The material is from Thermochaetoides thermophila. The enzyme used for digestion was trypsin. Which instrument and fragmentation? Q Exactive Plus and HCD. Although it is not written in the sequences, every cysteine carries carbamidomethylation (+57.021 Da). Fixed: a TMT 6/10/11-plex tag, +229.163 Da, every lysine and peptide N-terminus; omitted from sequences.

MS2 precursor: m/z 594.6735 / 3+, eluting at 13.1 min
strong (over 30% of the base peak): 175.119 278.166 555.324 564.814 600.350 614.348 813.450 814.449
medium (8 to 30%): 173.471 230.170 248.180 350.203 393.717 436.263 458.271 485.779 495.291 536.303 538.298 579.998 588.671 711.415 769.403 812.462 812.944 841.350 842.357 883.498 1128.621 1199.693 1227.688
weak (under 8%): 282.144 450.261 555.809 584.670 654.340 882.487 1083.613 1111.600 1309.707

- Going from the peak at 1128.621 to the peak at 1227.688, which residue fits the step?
  The distance between the peaks is 99.067, which fits the residue mass of valine (V), 99.068.

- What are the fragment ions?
    175.119 y1 +R
  458.271 y4 +PSV
  555.324 y5 +P
  278.166 y5²⁺
  711.415 y7 +GV
  812.462 y8 +T
  883.498 y9 +A
  1083.613 y11 +SL
  1309.707 y13 +PE
  350.203 b4²⁺
  393.717 b5²⁺ +S
  450.261 b6²⁺ +L
  485.779 b7²⁺ +A
  536.303 b8²⁺ +T
  1128.621 b9 +G
  564.814 b9²⁺
  1227.688 b10 +V
  614.348 b10²⁺
  538.298 y5-NH3
  769.403 b5-NH3
  882.487 b6-NH3
  1111.600 b9-NH3
  555.809 b9-H2O²⁺
  1199.693 a10
  588.671 prec-H2O³⁺
  282.144 int. PPS
  230.170 tag ion

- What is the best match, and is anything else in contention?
  SRPESLATGVPPSVR (0.99)

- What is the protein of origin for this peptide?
  Coronin (CTHT_0070970, G0SFI7, Chaetomium thermophilum), residues 520 to 534.

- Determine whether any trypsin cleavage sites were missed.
  There are none.

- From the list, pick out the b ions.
  b4, b5, b6, b7, b8, b9 and b10.